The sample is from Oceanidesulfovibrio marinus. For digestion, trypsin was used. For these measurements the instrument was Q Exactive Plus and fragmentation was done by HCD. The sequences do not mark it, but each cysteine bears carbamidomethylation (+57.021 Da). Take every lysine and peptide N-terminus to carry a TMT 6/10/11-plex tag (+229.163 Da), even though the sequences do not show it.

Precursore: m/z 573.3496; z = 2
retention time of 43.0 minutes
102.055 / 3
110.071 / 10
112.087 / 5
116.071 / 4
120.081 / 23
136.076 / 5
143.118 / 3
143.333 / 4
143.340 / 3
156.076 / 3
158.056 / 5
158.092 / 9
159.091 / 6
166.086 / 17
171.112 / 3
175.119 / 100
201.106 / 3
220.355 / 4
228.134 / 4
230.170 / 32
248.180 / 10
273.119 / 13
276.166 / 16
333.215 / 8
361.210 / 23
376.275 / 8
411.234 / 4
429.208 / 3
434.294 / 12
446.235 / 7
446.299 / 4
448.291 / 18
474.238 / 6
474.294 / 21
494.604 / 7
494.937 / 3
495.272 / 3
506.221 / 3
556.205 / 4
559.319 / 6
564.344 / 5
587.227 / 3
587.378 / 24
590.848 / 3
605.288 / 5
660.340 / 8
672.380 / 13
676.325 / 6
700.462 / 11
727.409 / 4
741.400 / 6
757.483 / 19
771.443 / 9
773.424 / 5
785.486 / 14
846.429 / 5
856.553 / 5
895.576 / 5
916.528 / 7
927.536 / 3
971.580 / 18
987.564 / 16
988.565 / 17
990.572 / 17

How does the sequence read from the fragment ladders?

The uncharged mass of the precursor at m/z 573.3496 (2+) is 1144.685 Da.

y ladder (C-terminus first), start = water + proton (19.018):
y1 175.119: +156.101 = R
y? 446.235: +271.116 = a gap that could be D + R
y? 559.319: +113.084 = L/I
y? 785.486: +226.167 = tentatively L/I + L/I
Step from the last y ion to MH+: 360.21 = M with the terminal +229.16

Stepping through the b ions from the N-terminus, beginning from a proton (1.007):
b1 361.210: +360.203 = M with the terminal +229.16
b2 474.294: +113.084 = L/I
b3 587.378: +113.084 = L/I
b4 700.462: +113.084 = L/I
b5 757.483: +57.021 = G
b6 856.553: +99.070 = V
b7 971.580: +115.027 = D
Subtract the last b ion from the whole peptide (MH+, less water): 156.10 = R

MIILGVDR, calculated mass 1144.684 Da, is the peptide that was matched. These steps cannot tell L from I.

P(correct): 99%
Fragment ions:
| m/z | ion |
|---|---|
| 175.119 | y1+ |
| 446.235 | y4+ |
| 559.319 | y5+ |
| 785.486 | y7+ |
| 361.210 | b1+ |
| 474.294 | b2+ |
| 587.378 | b3+ |
| 700.462 | b4+ |
| 757.483 | b5+ |
| 856.553 | b6+ |
| 971.580 | b7+ |
| 158.092 | y1-NH3+ |
| 273.119 | y2-NH3+ |
| 429.208 | y4-NH3+ |
| 333.215 | a1+ |
| 446.299 | a2+ |
| 564.344 | parent-H2O++ |
| 143.118 | internal-LG-CO |
| 171.112 | internal-LG |
| 112.087 | immonium R-NH3 |
| 230.170 | tag ion |